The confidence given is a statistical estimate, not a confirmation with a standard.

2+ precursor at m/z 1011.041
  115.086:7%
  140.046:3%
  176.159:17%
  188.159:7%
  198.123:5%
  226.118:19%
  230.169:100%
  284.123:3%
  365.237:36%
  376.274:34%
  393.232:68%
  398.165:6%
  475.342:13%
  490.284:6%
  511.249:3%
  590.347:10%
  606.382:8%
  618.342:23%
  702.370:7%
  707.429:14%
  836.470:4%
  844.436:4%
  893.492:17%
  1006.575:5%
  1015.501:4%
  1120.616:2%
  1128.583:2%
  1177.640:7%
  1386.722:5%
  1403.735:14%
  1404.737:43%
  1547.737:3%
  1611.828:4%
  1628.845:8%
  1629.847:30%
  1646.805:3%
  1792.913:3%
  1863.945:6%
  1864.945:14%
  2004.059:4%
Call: (tmt)-YPQPEGNLGETMVK(tmt)
Confidence in the match: firm
Modified residues: a TMT 6/10/11-plex tag on the N-terminus and a TMT 6/10/11-plex tag on K14
Calculated mass: 2020.0705 Da
Intensity explained: 75%
Cleavages seen: 12 of 13
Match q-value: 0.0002
Organism: Nematostella vectensis
Precursor neutral mass: 2020.067 Da
Interpreted peaks:
  376.274 y1
  475.342 y2
  606.382 y3
  707.429 y4
  836.470 y5
  893.492 y6
  1006.575 y7
  1120.616 y8
  1177.640 y9
  1403.735 y11
  702.370 y11²⁺
  1628.845 y13
  393.232 b1
  490.284 b2
  618.342 b3
  844.436 b5
  1015.501 b7
  1128.583 b8
  1611.828 y13-NH3
  365.237 a1
  590.347 a3
  198.123 int(PQ-CO)
  226.118 int(PQ)
  284.123 int(PEG)
  398.165 int(PEGN)
  511.249 int(PEGNL)
  230.169 tag ion

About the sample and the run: The sample was sourced from Nematostella vectensis. Sample conditions: material: decellularized mesoglea (extracellular matrix). Peptides were produced with trypsin as the protease. Instrument of acquisition: Q Exactive.